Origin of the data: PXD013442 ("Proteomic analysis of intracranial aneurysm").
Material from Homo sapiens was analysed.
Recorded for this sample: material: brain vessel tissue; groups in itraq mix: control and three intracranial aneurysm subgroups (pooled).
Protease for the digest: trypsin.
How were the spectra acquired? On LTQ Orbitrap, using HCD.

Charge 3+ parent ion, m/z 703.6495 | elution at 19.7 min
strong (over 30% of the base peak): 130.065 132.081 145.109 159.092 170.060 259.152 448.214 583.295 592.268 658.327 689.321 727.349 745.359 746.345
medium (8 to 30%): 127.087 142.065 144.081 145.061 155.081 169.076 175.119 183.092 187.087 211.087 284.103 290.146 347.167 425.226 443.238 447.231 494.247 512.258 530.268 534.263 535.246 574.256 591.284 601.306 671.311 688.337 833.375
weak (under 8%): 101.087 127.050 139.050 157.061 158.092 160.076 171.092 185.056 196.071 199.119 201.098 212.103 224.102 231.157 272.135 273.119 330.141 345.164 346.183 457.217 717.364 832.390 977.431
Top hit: (itraq4)-NPSSAGSWNSGSSGPGSTGN(deam)R 98%
Molecular formula: C81[13C]3H129N28[15N]O35 | Error: -0.5 ppm | Explained intensity: 65% | Measured neutral mass: 2107.927 Da | Stretches of unproven order: P2-S3, W8-S10, G11-S12
Marked peaks: 127.050 = int GS-H2O, 127.087 = int GP-CO, 145.061 = int GS, 145.109 = tag ion, 155.081 = int GP, 158.092 = y1-NH3, 159.092 = Imm-W, 175.119 = y1, 212.103 = int GPG, 231.157 = a1, 259.152 = b1, 272.135 = y2-H2O, 273.119 = y2-NH3, 290.146 = y2, 330.141 = y3-NH3, 345.164 = y7++, 347.167 = y3, 425.226 = b3-H2O, 443.238 = b3, 448.214 = y4, 512.258 = b4-H2O, 530.268 = b4, 535.246 = y5, 574.256 = y6-H2O, 583.295 = b5-H2O, 592.268 = y6, 601.306 = b5, 658.327 = b6, 671.311 = y7-H2O, 689.321 = y7, 717.364 = a7, 727.349 = b7-H2O, 745.359 = b7, 746.345 = y8, 833.375 = y9, 977.431 = y11